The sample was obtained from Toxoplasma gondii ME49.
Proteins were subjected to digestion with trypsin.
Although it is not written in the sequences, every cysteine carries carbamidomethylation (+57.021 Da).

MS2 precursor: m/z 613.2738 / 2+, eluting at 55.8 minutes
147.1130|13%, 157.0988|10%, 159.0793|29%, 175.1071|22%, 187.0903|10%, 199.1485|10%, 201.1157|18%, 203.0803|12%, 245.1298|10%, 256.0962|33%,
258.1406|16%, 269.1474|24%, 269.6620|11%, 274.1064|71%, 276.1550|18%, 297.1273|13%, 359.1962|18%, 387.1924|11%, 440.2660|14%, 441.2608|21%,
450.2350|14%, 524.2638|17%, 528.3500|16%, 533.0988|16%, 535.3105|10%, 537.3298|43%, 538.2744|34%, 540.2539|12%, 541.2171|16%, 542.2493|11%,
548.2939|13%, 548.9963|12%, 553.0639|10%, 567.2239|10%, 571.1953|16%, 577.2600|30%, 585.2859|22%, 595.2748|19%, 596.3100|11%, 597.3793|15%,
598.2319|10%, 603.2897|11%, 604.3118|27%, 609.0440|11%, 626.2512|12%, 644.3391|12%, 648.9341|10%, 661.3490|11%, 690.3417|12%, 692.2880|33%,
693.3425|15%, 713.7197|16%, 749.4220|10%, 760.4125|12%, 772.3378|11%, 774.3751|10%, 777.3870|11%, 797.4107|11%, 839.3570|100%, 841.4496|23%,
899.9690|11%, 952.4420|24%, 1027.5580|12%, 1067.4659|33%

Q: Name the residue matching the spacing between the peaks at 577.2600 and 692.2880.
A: Here the gap is 115.0280, a match for aspartate (D) with its residue mass of 115.0269.

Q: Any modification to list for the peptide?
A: No, nothing to report.

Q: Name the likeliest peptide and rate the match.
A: ASDLFDWDEK
Confidence: high
Lower-ranked matches: -

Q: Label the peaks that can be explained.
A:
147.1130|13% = y(1), 157.0988|10% = n/a, 159.0793|29% = b(2), 175.1071|22% = n/a, 187.0903|10% = n/a, 199.1485|10% = n/a, 201.1157|18% = n/a, 203.0803|12% = n/a, 245.1298|10% = n/a, 256.0962|33% = b(3)-H2O,
258.1406|16% = y(2)-H2O, 269.1474|24% = n/a, 269.6620|11% = n/a, 274.1064|71% = b(3), 276.1550|18% = y(2), 297.1273|13% = n/a, 359.1962|18% = n/a, 387.1924|11% = b(4), 440.2660|14% = n/a, 441.2608|21% = n/a,
450.2350|14% = n/a, 524.2638|17% = n/a, 528.3500|16% = n/a, 533.0988|16% = n/a, 535.3105|10% = n/a, 537.3298|43% = n/a, 538.2744|34% = n/a, 540.2539|12% = n/a, 541.2171|16% = n/a, 542.2493|11% = n/a,
548.2939|13% = n/a, 548.9963|12% = n/a, 553.0639|10% = n/a, 567.2239|10% = n/a, 571.1953|16% = n/a, 577.2600|30% = y(4), 585.2859|22% = n/a, 595.2748|19% = n/a, 596.3100|11% = n/a, 597.3793|15% = n/a,
598.2319|10% = n/a, 603.2897|11% = n/a, 604.3118|27% = n/a, 609.0440|11% = n/a, 626.2512|12% = n/a, 644.3391|12% = n/a, 648.9341|10% = n/a, 661.3490|11% = n/a, 690.3417|12% = n/a, 692.2880|33% = y(5),
693.3425|15% = n/a, 713.7197|16% = n/a, 749.4220|10% = n/a, 760.4125|12% = n/a, 772.3378|11% = n/a, 774.3751|10% = n/a, 777.3870|11% = n/a, 797.4107|11% = n/a, 839.3570|100% = y(6), 841.4496|23% = n/a,
899.9690|11% = n/a, 952.4420|24% = y(7), 1027.5580|12% = n/a, 1067.4659|33% = y(8)